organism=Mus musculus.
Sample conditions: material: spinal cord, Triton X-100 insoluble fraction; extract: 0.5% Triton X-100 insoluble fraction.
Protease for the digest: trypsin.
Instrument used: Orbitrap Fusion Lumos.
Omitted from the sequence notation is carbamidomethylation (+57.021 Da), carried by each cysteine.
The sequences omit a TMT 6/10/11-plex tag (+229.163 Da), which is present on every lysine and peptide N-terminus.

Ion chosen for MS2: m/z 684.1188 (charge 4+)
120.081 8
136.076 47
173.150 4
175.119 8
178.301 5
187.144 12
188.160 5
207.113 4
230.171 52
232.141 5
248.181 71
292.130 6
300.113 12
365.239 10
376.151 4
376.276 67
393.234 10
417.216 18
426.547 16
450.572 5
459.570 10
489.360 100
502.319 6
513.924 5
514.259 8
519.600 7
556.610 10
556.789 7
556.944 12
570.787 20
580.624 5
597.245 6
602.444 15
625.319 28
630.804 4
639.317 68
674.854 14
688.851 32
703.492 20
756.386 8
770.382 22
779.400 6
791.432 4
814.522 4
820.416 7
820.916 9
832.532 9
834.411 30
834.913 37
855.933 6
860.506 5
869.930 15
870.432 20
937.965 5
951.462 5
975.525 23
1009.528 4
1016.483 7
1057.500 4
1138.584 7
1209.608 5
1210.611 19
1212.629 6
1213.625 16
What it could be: {"CRAPEVSQ(-nh3)HVYQAYETILK": 0.65, "something unlisted": 0.35}
Precursor neutral mass: 2732.446 Da
Assignments: 489.360 is y2; 639.317 is b9++; 376.276 is y1; 230.171 is tag ion; 136.076 is imm(Y); 834.913 is b12++ iso1; 688.851 is b10++; 834.411 is b12++; 770.382 is b11++; 870.432 is b13++ iso1; 570.787 is b8++; 703.492 is y4; 426.547 is b9+++; 602.444 is y3; 869.930 is b13++; 556.944 is b12+++ iso1; 459.570 is b10+++; 556.610 is b12+++; 832.532 is y5; 514.259 is b11+++ iso1; 292.130 is int YQ; 513.924 is b11+++; 951.462 is b14++; 814.522 is y5-H2O; 630.804 is b9-NH3++; 1057.500 is b16-H2O++